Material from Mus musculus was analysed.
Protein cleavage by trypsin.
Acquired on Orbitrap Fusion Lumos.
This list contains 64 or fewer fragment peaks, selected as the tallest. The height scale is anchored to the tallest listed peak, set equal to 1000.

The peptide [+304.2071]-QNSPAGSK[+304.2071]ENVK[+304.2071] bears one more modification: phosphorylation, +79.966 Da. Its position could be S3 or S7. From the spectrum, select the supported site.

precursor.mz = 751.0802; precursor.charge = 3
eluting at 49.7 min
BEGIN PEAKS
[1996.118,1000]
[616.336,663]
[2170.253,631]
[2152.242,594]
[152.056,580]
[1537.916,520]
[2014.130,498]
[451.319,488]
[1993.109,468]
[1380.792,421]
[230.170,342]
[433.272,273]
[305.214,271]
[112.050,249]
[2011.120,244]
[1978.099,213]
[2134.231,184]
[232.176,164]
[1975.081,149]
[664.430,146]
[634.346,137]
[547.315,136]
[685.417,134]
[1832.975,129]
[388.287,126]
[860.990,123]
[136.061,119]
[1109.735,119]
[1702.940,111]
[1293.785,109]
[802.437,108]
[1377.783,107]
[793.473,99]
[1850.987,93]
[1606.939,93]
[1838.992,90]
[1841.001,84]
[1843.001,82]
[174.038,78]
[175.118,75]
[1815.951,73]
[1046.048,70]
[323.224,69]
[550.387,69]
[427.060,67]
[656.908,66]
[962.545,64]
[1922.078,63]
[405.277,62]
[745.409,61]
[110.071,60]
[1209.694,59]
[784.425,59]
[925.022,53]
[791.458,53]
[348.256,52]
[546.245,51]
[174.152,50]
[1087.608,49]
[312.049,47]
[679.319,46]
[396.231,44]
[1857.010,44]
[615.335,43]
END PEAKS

The fragment evidence, y6(2+) at 656.908, y7(2+) at 685.417 and y9 at 1537.916, agrees with S3 but not with S7. The modification sits at S3, so the peptide is [+304.2071]-QNS[+79.9663]PAGSK[+304.2071]ENVK[+304.2071].

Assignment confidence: firm
Fragment assignments: 616.336 = b3-98, 1537.916 = y9, 451.319 = y1, 433.272 = b1, 305.214 = whole tag, 664.430 = y3, 547.315 = b2, 685.417 = y7(2+), 860.990 = y11-98(2+), 1702.940 = b11-98, 802.437 = b10-98(2+), 793.473 = y4, 1606.939 = y10-98, 550.387 = y2, 656.908 = y6(2+), 405.277 = a1, 745.409 = p-17(3+), 784.425 = b5-98